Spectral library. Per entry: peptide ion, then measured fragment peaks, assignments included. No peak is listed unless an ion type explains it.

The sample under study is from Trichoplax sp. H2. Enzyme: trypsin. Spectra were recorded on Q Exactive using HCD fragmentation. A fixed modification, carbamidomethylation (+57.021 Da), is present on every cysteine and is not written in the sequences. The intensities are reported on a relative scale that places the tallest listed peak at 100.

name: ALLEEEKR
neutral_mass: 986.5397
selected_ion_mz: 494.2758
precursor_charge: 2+
productMz: [84.045, 84.081, 86.097, 102.055, 157.133, 175.119, 185.128, 215.138, 243.133, 258.144, 303.212, 345.672, 402.215, 432.258, 561.297, 690.335, 803.423]
int: [9, 54, 100, 6, 66, 20, 32, 5, 5, 7, 15, 4, 8, 5, 15, 21, 23]
label: ["E-H2O immonium", "K-NH3 immonium", "L/I immonium", "E immonium", "a2", "y1", "b2", "internal LE-CO", "internal LE", "internal EK", "y2", "y5++", "y6++", "y3", "y4", "y5", "y6"]
P(correct): 0.99

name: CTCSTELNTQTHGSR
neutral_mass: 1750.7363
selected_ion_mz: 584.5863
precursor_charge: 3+
productMz: [133.043, 175.119, 220.075, 228.619, 231.097, 234.090, 244.076, 248.069, 262.086, 319.173, 393.694, 404.106, 422.118, 442.208, 450.717, 456.233, 507.261, 557.279, 571.779, 622.306, 657.308, 665.821, 685.330, 736.834, 737.331, 745.839, 786.383, 796.355, 883.404, 900.424, 1013.509]
int: [100, 22, 9, 10, 24, 98, 24, 12, 74, 54, 27, 24, 19, 10, 30, 51, 25, 67, 11, 29, 11, 46, 40, 9, 10, 39, 56, 11, 9, 45, 13]
label: ["a1", "y1", "internal CS-CO", "y4++", "internal TE", "a2", "b2-H2O", "internal CS", "b2", "y3", "y7++", "b3-H2O", "b3", "y8-NH3++", "y8++", "y4", "y9++", "y5", "y10++", "y11++", "y12-NH3++", "y12++", "y6", "y13-H2O++", "y13-NH3++", "y13++", "y7", "y14++", "y8-NH3", "y8", "y9"]
P(correct): 0.99